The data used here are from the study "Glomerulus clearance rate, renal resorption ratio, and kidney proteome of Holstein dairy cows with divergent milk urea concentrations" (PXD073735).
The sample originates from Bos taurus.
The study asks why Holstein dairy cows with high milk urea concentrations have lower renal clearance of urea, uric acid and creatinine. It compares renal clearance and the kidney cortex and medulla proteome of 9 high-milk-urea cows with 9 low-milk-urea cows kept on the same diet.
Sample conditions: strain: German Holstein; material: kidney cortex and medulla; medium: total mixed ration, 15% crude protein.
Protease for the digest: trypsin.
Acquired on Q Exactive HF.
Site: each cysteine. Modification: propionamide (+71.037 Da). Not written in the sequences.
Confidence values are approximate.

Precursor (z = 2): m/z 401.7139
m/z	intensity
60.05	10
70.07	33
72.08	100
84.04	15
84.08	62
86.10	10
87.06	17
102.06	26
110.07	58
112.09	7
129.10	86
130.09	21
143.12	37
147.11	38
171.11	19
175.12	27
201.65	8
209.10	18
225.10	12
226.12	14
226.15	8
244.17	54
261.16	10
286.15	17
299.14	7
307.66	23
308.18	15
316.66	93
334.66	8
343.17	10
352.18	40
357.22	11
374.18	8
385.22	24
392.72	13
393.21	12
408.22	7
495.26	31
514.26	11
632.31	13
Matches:
#1 VAHSFNK	0.99
Molecular formula: C36H55N11O10 | Calculated mass: 801.4133 Da | Error: -0.1 ppm | Bond coverage: 6 of 6 | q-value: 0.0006 | Protein's organism: Bos taurus | Precursor neutral mass: 801.413 Da | Peptide ends: one end was not made by the enzyme | Order not fixed by the main ion series: none
Peaks accounted for:
60.05	10	imm S
70.07	33	?
72.08	100	imm V
84.04	15	?
84.08	62	imm K-NH3
86.10	10	?
87.06	17	imm N
102.06	26	?
110.07	58	imm H
112.09	7	?
129.10	86	y1-H2O
130.09	21	y1-NH3
143.12	37	a2
147.11	38	y1
171.11	19	b2
175.12	27	?
201.65	8	?
209.10	18	internal AH
225.10	12	internal HS
226.12	14	?
226.15	8	?
244.17	54	?
261.16	10	y2
286.15	17	?
299.14	7	?
307.66	23	y5-H2O++
308.18	15	?
316.66	93	y5++
334.66	8	?
343.17	10	y6-H2O++
352.18	40	y6++
357.22	11	?
374.18	8	?
385.22	24	?
392.72	13	?
393.21	12	?
408.22	7	y3
495.26	31	y4
514.26	11	?
632.31	13	y5